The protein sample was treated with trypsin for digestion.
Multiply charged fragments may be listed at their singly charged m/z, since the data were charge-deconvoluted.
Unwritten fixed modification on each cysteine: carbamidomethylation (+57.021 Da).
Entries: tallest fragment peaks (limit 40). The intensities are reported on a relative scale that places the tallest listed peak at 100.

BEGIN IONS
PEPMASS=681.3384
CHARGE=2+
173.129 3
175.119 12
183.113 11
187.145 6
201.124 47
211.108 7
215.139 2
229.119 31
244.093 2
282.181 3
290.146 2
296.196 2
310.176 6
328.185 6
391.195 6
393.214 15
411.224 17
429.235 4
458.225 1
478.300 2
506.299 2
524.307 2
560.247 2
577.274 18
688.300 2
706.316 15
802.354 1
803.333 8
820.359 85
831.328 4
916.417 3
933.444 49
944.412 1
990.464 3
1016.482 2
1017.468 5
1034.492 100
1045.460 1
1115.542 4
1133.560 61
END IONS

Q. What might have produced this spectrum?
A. {"EVVTINEWTDR": "near certain, 99%"}

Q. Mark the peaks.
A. 175.119 = y1, 187.145 = internal-TI-CO, 201.124 = a2, 211.108 = b2-H2O, 215.139 = internal-TI, 229.119 = b2, 244.093 = internal-NE, 290.146 = y2, 310.176 = b3-H2O, 328.185 = b3, 391.195 = y3, 411.224 = b4-H2O, 429.235 = b4, 458.225 = y7-H2O 2+, 524.307 = b5-H2O, 560.247 = y4-NH3, 577.274 = y4, 688.300 = y5-H2O, 706.316 = y5, 802.354 = y6-H2O, 803.333 = y6-NH3, 820.359 = y6, 916.417 = y7-NH3, 933.444 = y7, 1016.482 = y8-H2O, 1017.468 = y8-NH3, 1034.492 = y8, 1115.542 = y9-H2O, 1133.560 = y9